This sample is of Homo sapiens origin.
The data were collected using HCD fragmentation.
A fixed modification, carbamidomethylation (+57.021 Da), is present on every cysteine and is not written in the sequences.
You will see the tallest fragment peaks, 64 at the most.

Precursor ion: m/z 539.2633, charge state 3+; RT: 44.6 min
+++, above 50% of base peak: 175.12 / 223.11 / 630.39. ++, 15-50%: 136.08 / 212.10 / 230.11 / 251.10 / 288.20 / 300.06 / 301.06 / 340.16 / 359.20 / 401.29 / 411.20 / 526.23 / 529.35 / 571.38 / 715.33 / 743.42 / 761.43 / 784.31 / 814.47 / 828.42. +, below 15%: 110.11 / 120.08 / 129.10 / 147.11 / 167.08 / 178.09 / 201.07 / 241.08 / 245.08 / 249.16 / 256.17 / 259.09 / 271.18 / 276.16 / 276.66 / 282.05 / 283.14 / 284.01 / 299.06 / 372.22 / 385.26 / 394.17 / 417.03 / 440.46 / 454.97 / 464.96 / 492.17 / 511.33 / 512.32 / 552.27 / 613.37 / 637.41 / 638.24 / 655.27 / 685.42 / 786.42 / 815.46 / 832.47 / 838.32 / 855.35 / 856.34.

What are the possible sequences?
PNQADEEAMTQIIR
Probability correct: 99%

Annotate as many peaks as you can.
630.39  y5
175.12  y1
401.29  y3
529.35  y4
761.43  y6
526.23  b5
212.10  b2
340.16  b3
288.20  y2
743.42  y6-H2O
784.31  b7
230.11  internal TQ
814.47  y7-H2O
411.20  b4
855.35  b8
241.08  internal EE-H2O
372.22  y6-H2O 2+
655.27  b6
271.18  y2-NH3
838.32  b8-NH3
245.08  internal DE
832.47  y7
613.37  y5-NH3
512.32  y4-NH3
259.09  internal EE
638.24  b6-NH3
394.17  b4-NH3
511.33  y4-H2O

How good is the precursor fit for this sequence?
The mass error is +0.6 ppm, as the calculated m/z is 539.2630.